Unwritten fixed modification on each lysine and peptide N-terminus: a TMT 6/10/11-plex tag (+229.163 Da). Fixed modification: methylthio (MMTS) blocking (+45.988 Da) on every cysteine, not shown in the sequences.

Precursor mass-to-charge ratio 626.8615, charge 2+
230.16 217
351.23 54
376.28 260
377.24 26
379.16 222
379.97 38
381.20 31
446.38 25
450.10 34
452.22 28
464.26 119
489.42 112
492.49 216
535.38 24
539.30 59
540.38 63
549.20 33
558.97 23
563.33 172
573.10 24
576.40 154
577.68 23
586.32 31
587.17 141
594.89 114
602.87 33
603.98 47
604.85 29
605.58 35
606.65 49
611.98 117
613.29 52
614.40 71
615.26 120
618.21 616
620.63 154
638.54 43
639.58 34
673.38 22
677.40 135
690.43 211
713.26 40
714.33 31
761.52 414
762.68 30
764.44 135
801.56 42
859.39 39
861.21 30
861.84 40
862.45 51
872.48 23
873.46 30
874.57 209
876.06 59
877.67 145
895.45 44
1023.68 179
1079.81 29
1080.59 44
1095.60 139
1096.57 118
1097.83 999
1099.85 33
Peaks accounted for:
376.28 → y1
489.42 → y2
576.40 → y3
690.43 → y4
761.52 → y5
874.57 → y6
379.16 → b1
563.33 → b3
677.40 → b4
764.44 → b5
673.38 → y4-NH3
859.39 → b6-H2O
351.23 → a1
464.26 → a2
535.38 → a3
618.21 → prec-H2O++
377.24 → y1 isotope
379.97 → b1 isotope
762.68 → y5 isotope
Best match: CIANSLK (very strong, 99%)
Elemental formula: C48[13C]8H99N11[15N]2O14S2 | Mass error: -0.0 ppm | Cleavages seen: 6 of 6 | From protein: Nuclear pore complex protein Nup205 (NUP205, Q92621) | Residues: 141-147 | Measured neutral mass: 1251.708 Da | Order not shown by the fragments: none

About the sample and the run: The origin of the sample is Homo sapiens. The protein sample was treated with trypsin for digestion. Fragmentation by CID; spectra measured on Orbitrap Fusion. Fragment tolerance: 0.5 m/z.